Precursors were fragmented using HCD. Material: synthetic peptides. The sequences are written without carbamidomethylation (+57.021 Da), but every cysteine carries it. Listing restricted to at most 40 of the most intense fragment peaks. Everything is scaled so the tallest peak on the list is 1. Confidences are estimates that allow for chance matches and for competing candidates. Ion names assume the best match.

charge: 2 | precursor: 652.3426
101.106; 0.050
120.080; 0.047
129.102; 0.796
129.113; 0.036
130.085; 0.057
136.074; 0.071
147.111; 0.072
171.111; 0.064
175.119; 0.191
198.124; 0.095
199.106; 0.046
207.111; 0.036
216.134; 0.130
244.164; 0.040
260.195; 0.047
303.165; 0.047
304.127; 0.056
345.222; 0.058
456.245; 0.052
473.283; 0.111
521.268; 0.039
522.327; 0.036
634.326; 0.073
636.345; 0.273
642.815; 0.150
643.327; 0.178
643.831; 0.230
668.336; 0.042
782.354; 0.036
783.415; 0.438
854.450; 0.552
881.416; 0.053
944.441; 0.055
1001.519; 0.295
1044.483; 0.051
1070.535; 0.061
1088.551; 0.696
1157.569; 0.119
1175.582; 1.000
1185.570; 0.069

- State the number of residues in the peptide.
  11 residues in total.

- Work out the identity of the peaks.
  101.106,a1
120.080,Imm-F
129.113,Imm-R
136.074,Imm-Y
171.111,int AV
175.119,y1
198.124,b2-H2O
199.106,b2-NH3
216.134,b2
303.165,b3
345.222,y3
473.283,y4
521.268,b5
636.345,y5
643.831,parent-NH3++
668.336,b6
783.415,y6
854.450,y7
1001.519,y8
1070.535,y9-H2O
1088.551,y9
1157.569,y10-H2O
1175.582,y10

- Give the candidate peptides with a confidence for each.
  * KSSFAFYQAVR [99%]

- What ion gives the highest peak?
  The peak at m/z 1175.582 is y10: the last 10 residues (SSFAFYQAVR), charge 1+.